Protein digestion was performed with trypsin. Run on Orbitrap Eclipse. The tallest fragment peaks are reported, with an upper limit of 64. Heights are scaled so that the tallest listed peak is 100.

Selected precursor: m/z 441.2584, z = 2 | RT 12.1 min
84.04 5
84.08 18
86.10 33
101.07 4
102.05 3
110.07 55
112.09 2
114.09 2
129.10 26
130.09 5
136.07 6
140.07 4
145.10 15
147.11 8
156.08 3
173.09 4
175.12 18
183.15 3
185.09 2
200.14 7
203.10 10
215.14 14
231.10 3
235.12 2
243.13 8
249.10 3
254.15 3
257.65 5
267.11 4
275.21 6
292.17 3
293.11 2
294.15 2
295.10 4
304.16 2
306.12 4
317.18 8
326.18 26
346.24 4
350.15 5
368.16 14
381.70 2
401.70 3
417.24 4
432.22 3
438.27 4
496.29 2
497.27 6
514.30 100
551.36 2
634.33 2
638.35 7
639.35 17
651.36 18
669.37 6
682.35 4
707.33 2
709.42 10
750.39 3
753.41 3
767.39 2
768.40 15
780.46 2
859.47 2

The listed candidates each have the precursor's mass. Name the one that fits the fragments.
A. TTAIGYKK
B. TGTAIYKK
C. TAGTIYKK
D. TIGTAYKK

Chosen: C (TAGTIYKK).

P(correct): 99%
Annotation:
147.11	y1
275.21	y2
438.27	y3
551.36	y4
709.42	y6
780.46	y7
173.09	b2
129.10	y1-18
130.09	y1-17
145.10	a2
84.08	immonium K-17
86.10	immonium L/I
136.07	immonium Y